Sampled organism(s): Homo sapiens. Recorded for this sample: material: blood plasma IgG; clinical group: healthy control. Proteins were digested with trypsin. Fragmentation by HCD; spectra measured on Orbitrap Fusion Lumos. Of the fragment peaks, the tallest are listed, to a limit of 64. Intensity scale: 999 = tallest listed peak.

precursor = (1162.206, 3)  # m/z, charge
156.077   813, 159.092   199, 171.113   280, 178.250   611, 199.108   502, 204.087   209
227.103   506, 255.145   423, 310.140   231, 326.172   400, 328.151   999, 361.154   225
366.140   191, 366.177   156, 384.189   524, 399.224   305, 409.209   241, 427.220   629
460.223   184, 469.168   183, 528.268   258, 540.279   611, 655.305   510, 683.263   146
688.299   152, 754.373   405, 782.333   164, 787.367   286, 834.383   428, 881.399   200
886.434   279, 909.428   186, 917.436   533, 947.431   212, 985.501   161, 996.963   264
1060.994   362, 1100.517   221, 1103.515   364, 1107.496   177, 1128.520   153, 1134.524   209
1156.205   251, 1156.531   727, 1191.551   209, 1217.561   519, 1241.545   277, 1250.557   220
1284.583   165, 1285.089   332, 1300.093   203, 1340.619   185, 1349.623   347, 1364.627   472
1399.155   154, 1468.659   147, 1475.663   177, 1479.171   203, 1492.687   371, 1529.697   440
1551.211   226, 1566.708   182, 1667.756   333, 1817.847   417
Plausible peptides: {"TPEVTC[Carbamidomethyl]VVVDVSHEDPEVQFNWYVDGVEVH": 0.99}
PTMs: carbamidomethylation on C6 | Explained intensity: 89% | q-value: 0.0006 | Protein: Immunoglobulin heavy constant gamma 2 (IGHG2, P01859) | Position in protein: 135-164
Ions assigned:
328.151,b_3
156.077,y_1
1156.531,precursor-NH3³⁺
427.220,b_4
540.279,y_5
917.436,y_8
384.189,y_3
1217.561,y_10
655.305,y_6
227.103,int. PE
199.108,b_2
1364.627,y_11
1529.697,y_26²⁺
834.383,b_15²⁺
255.145,y_2
1817.847,y_15
754.373,y_7
326.172,int. PEV
1492.687,y_12
1103.515,y_9
1060.994,b_19²⁺
1349.623,y_23²⁺
1667.756,b_15
1285.089,b_22²⁺ 13C
399.224,a_4
787.367,b_7
171.113,a_2
886.434,b_8
1241.545,y_21-H2O²⁺
996.963,b_18²⁺
528.268,b_5
1156.205,precursor-H2O³⁺
409.209,b_4-H2O
310.140,b_3-H2O
1551.211,b_27²⁺
361.154,int. VTC[Carbamidomethyl]
1250.557,y_21²⁺
947.431,b_17²⁺
1134.524,b_20²⁺
1191.551,b_21²⁺
1300.093,y_22²⁺
1479.171,y_25²⁺
159.092,imm. W
909.428,y_15²⁺
1340.619,y_23-H2O²⁺
460.223,int. VTC[Carbamidomethyl]V
469.168,int. SHED
1475.663,y_12-NH3
1284.583,b_22²⁺
985.501,b_9
366.177,y_3-H2O
1399.155,y_24²⁺
1128.520,y_29³⁺
688.299,b_6